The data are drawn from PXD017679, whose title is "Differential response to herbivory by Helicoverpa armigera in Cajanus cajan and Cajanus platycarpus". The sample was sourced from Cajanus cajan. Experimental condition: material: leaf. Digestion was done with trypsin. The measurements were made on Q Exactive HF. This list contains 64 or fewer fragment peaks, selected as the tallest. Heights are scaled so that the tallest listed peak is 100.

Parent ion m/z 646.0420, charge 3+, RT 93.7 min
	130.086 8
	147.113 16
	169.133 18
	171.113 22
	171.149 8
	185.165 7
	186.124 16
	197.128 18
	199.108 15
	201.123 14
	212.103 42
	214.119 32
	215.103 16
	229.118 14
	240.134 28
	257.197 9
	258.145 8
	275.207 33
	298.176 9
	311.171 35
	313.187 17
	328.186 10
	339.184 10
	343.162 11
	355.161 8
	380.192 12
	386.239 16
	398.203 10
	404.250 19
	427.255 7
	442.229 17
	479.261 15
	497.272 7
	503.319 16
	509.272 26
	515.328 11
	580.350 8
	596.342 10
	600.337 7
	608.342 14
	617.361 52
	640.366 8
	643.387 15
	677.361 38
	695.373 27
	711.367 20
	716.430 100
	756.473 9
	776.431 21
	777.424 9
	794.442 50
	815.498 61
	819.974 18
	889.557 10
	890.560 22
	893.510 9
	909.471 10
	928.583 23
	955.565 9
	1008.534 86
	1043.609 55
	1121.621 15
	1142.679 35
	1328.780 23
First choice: VPTPNVSVVDLVVNVEKK
Match confidence: high, 85%
Next best: PVTPNVSVVDLVVNVEKK, very low, 15%
Molecular formula: C87H150N22O27; Error: +0.0 ppm; Cleavages seen: 15 of 17; Taxon: Cajanus cajan; Observed mass: 1935.104 Da; Order taken from the database: V1-P2, P4-N5
Marked peaks for the leading candidate: 147.11 -> y(1); 275.21 -> y(2); 404.25 -> y(3); 503.32 -> y(4); 617.36 -> y(5); 716.43 -> y(6); 815.50 -> y(7); 928.58 -> y(8); 1043.61 -> y(9); 1142.68 -> y(10); 1328.78 -> y(12); 819.97 -> y(15)^2; 197.13 -> b(2); 298.18 -> b(3); 509.27 -> b(5); 608.34 -> b(6); 695.37 -> b(7); 794.44 -> b(8); 893.51 -> b(9); 1008.53 -> b(10); 1121.62 -> b(11); 130.09 -> y(1)-17; 257.20 -> y(2)-18; 386.24 -> y(3)-18; 600.34 -> y(5)-17; 677.36 -> b(7)-18; 776.43 -> b(8)-18; 169.13 -> a(2); 580.35 -> a(6); 640.37 -> p-17^3; 171.11 -> int. PT-28; 186.12 -> int. NV-28; 199.11 -> int. PT; 201.12 -> int. DL-28; 212.10 -> int. PN; 214.12 -> int. NV; 215.10 -> int. VD; 229.12 -> int. DL; 240.13 -> int. EK-18; 258.15 -> int. EK; 311.17 -> int. PNV; 313.19 -> int. VVN; 328.19 -> int. VDL; 343.16 -> int. NVE; 398.20 -> int. PNVS; 427.26 -> int. VVDL; 442.23 -> int. VNVE; 497.27 -> int. PNVSV; 596.34 -> int. PNVSVV